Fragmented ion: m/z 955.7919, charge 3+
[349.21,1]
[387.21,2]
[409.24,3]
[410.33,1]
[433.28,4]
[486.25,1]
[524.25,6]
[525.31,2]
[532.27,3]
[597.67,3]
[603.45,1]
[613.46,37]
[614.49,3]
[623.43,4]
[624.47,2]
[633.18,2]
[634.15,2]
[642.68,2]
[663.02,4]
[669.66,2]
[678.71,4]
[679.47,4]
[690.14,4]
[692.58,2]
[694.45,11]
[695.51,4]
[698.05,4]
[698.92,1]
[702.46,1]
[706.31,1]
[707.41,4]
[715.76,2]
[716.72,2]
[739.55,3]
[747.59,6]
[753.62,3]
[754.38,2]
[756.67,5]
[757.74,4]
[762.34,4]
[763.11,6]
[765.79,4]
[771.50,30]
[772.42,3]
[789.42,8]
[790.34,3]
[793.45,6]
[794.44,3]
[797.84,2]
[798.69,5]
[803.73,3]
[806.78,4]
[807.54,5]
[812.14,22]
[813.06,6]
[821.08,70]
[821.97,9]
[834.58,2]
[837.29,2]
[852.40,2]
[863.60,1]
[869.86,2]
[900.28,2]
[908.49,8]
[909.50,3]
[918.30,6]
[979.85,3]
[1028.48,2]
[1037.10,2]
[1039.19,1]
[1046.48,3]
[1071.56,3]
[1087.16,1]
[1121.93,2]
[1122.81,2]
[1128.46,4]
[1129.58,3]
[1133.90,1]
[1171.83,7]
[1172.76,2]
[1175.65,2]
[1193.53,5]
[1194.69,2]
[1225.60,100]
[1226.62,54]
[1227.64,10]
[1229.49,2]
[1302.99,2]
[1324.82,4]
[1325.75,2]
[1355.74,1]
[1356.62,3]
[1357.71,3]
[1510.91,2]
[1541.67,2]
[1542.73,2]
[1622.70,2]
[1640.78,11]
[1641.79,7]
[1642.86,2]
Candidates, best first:
#1 ERQQ[+0.9840]FVEQFYGQVPGYDVAVDFSR | 0.50
#2 ERQ[+0.9840]QFVEQFYGQVPGYDVAVDFSR | 0.45
Positional isomers that this scan does not fully resolve.
Protein: General secretion pathway protein D (gspD, Q1D9E0); Precursor neutral mass: 2864.354 Da
Peak identities, taking the likeliest candidate: y3 409.24; y4 524.25; y5 623.43; y6 694.45; y7 793.45; y8 908.49; y9 1071.56; y10 1128.46; y11 1225.60; y11(2+) 613.46; y12(2+) 663.02; b6 789.42; b8 1046.48; b9 1193.53; b10 1356.62; b11(2+) 707.41; b12 1541.67; b12(2+) 771.50; b13 1640.78; b13(2+) 821.08; b9-H2O 1175.65; b13-H2O(2+) 812.14; y4 isotope 525.31; y5 isotope 624.47; y6 isotope 695.51; b6 isotope 790.34; y7 isotope 794.44; y8 isotope 909.50; y10 isotope 1129.58; b9 isotope 1194.69; b10 isotope 1357.71; b12 isotope 1542.73; b13 isotope 1641.79

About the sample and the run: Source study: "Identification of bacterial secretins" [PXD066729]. The sample: organism: Myxococcus xanthus; strain: DK1622; material: cell envelope. Enzymatic digestion was performed using trypsin. Acquisition details: instrument LTQ Orbitrap Elite, fragmentation CID. Low-resolution MS/MS; allow 0.5 m/z on fragment masses.